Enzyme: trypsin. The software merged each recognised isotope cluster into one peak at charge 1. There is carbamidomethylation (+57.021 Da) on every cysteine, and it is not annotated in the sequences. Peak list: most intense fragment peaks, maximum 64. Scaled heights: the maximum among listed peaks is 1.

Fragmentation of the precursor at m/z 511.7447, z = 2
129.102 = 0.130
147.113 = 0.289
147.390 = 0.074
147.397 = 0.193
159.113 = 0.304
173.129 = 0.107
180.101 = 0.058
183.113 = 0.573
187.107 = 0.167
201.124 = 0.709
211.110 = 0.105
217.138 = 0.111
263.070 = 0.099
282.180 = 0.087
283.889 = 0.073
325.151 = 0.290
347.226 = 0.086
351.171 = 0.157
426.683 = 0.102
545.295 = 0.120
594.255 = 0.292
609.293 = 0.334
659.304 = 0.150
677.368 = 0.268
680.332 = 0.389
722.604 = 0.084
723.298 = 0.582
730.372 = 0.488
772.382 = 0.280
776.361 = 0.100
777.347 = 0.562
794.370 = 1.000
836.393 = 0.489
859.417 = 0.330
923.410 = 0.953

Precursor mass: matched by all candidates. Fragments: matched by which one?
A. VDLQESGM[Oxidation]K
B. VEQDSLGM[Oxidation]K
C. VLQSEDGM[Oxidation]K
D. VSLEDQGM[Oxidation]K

The answer is D. Matches among the b and y ions: 3 for A, 4 for B, 3 for C and 6 for D.

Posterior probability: 98%
Identified fragments: 129.102 -> y(1)-H2O, 147.113 -> y(1), 159.113 -> a(2), 187.107 -> b(2), 282.180 -> b(3)-H2O, 351.171 -> y(3), 594.255 -> y(5), 723.298 -> y(6), 772.382 -> y(7)-CH4SO, 859.417 -> y(8)-CH4SO, 923.410 -> y(8)